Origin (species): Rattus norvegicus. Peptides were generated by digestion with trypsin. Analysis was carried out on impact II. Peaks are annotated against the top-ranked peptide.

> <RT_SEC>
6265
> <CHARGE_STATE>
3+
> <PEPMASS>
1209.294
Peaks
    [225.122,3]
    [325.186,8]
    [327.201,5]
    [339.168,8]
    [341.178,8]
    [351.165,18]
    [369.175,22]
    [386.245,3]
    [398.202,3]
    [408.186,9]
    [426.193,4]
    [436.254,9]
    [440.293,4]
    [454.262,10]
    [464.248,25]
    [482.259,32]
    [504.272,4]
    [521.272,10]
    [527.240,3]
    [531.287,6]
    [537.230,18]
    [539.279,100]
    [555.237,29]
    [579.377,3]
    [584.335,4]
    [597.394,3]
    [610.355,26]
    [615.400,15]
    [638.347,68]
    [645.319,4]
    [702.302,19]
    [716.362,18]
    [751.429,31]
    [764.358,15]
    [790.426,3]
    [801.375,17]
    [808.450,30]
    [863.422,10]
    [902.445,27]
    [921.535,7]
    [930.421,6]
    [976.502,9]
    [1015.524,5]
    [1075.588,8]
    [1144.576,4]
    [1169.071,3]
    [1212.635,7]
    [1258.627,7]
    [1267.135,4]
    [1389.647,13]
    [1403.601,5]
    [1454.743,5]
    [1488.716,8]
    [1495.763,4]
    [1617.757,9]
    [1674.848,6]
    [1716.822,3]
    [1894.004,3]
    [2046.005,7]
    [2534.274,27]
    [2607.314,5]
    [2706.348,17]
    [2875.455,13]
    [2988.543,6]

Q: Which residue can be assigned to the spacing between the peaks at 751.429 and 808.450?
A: The gap comes to 57.021. The residue that fits is glycine (G), residue mass 57.021.

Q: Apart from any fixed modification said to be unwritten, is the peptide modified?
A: The answer is yes: cyclisation to pyroglutamate on the N-terminus.

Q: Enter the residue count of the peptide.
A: Number of residues: 35.

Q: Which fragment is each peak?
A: y4 (504.272), y6 (764.358), y7 (863.422), y8 (976.502), y9 (1075.588), y10 (1212.635), y12 (1454.743), y14 (1674.848), y19 (2046.005), y21(2+) (1169.071), y23(2+) (1267.135), y27 (2875.455), y28 (2988.543), b2 (225.122), b4 (369.175), b5 (482.259), b6 (539.279), b7 (638.347), b8 (751.429), b9 (808.450), b10 (921.535), y23-NH3(2+) (1258.627), b4-H2O (351.165), b5-H2O (464.248), b6-H2O (521.272), b26-NH3 (2534.274), a4 (341.178), a5 (454.262), a7 (610.355), int PVQ (325.186), int GVLG (327.201)

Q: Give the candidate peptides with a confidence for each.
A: (pyro)-QLGSLGVLGITAPVQYGGSGLGYLEHVLVMEEISR
Estimated confidence: 99%
Competing matches: n/a

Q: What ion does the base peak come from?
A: The ion b6 accounts for m/z 539.279: the first 6 residues (QLGSLG), charge 1+.

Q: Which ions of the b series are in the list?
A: b2, b4, b5, b6, b7, b8, b9 and b10.

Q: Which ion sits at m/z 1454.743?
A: m/z 1454.743 is due to y12, that is, the last 12 residues (LEHVLVMEEISR), charge 1+.

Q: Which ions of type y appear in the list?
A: y4, y6, y7, y8, y9, y10, y12, y14, y19, y21, y23, y27 and y28.